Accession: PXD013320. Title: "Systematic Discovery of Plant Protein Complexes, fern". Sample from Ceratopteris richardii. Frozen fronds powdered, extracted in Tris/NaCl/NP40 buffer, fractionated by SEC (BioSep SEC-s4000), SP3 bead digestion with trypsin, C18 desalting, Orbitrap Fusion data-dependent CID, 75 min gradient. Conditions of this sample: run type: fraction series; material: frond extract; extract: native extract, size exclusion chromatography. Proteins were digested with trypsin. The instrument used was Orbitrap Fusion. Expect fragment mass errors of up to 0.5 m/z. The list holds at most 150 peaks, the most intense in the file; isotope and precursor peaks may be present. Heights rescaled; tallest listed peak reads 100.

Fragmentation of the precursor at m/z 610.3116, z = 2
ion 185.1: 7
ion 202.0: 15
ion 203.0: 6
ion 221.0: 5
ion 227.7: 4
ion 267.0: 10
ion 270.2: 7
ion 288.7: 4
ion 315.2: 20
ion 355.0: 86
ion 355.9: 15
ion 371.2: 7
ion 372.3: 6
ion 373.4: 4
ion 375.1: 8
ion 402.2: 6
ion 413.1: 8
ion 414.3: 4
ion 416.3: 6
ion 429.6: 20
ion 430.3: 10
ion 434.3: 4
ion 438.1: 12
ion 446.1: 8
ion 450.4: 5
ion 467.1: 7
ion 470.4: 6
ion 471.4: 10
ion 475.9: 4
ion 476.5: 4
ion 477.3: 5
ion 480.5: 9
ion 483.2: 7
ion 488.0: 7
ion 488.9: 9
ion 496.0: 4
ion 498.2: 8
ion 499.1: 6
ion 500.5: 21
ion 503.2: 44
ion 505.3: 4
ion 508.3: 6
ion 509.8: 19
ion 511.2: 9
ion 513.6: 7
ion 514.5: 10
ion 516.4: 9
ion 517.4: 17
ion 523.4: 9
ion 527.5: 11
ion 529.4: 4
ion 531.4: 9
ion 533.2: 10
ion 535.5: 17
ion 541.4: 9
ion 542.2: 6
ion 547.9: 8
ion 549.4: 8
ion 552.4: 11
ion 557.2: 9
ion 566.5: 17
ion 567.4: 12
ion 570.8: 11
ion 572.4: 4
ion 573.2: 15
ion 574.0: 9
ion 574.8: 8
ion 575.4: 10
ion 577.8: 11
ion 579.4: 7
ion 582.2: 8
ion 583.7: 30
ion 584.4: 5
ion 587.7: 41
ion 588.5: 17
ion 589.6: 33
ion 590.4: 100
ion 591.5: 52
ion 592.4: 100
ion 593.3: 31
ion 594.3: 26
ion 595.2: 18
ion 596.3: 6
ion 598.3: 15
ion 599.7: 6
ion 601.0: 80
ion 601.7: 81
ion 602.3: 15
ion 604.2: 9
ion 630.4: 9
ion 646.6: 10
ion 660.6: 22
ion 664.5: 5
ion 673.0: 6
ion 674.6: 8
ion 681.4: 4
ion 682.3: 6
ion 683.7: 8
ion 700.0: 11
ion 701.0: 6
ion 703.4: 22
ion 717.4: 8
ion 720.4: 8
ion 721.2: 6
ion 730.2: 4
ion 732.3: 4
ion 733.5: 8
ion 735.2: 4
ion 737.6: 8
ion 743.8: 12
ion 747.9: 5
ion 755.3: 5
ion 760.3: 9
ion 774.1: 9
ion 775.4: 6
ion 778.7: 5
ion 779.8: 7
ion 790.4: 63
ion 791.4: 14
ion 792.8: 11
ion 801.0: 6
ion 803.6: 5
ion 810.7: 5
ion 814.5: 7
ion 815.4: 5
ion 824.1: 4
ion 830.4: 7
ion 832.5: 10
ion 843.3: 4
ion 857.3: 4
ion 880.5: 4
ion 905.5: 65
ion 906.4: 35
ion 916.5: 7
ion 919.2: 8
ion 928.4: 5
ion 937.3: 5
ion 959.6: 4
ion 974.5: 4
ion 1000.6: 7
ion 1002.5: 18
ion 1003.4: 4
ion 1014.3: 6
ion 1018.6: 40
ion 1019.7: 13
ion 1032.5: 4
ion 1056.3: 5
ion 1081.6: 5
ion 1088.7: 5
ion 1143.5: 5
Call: SNLDSISGDIAK (prob. 0.99)
Modifications: none; Precursor mass error: -0.4 ppm; Share of listed intensity explained: 33%; Bond coverage: 7 of 11; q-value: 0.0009; Source protein: Uncharacterized protein (KP509_36G009700, A0A8T2QB01); Position in protein: 93-104; Organism: Ceratopteris richardii; Residues the ladder does not order: S1-N2, G8-I10, A11-K12
Explained peaks: 185.1 is b2-NH3; 202.0 is b2; 315.2 is b3; 402.2 is a4; 413.1 is b4-NH3; 430.3 is b4; 503.2 is y5; 509.8 is y10 2+; 572.4 is y6-H2O; 590.4 is y6; 591.5 is y6 M+1; 601.7 is precursor-H2O 2+; 630.4 is b6; 703.4 is y7; 717.4 is b7; 790.4 is y8; 791.4 is y8 M+1; 905.5 is y9; 906.4 is y9 M+1; 1000.6 is y10-H2O; 1002.5 is b10; 1003.4 is b10 M+1; 1018.6 is y10; 1019.7 is y10 M+1